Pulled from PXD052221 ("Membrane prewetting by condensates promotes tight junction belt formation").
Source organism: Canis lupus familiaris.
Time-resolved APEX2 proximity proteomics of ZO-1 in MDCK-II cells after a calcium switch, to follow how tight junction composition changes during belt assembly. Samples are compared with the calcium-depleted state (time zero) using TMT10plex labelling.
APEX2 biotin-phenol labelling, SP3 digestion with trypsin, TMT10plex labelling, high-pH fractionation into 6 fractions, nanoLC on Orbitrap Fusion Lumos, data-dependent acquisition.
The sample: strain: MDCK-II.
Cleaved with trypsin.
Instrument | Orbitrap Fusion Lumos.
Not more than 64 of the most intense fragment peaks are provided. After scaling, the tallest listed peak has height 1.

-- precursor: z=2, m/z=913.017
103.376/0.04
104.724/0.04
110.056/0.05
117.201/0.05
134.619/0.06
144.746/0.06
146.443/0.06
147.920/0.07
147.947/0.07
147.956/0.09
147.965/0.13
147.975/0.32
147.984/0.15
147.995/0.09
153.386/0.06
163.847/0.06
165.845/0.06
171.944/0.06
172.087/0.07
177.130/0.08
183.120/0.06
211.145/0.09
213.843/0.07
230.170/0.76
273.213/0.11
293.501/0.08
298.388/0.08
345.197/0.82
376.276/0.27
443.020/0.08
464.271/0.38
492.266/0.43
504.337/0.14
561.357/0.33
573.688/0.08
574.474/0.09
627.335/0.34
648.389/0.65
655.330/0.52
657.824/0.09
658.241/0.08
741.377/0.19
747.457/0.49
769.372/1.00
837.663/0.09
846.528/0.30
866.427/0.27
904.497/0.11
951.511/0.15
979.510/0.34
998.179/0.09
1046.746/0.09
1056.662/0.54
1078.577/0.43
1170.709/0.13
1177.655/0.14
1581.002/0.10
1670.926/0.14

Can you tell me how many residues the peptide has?
It has 12 residues.

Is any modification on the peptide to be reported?
Yes, the following: a TMT 6/10/11-plex tag on the N-terminus and a TMT 6/10/11-plex tag on K12.

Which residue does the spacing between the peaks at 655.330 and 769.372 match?
It works out to 114.042, which fits asparagine (N) (residue mass 114.043).

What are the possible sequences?
#1 (tmt)-DFYNPLVVSGQK(tmt) - secure

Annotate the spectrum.
769.372 -> b4 | 345.197 -> b1 | 230.170 -> cleaved tag | 648.389 -> y4 | 1056.662 -> y8 | 655.330 -> b3 | 747.457 -> y5 | 492.266 -> b2 | 1078.577 -> b7 | 464.271 -> a2 | 979.510 -> b6 | 627.335 -> a3 | 561.357 -> y3 | 846.528 -> y6 | 866.427 -> b5 | 376.276 -> y1 | 741.377 -> a4 | 951.511 -> a6 | 1177.655 -> b8 | 504.337 -> y2 | 1170.709 -> y9 | 904.497 -> precursor-NH3++ | 211.145 -> PL internal

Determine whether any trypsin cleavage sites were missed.
Zero.

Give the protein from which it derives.
Claudin-4 (CLDN4, A0A8C0N7E5), residues 146 to 157 (other genes whose proteins hold it: 1).

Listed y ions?
y1, y2, y3, y4, y5, y6, y8 and y9.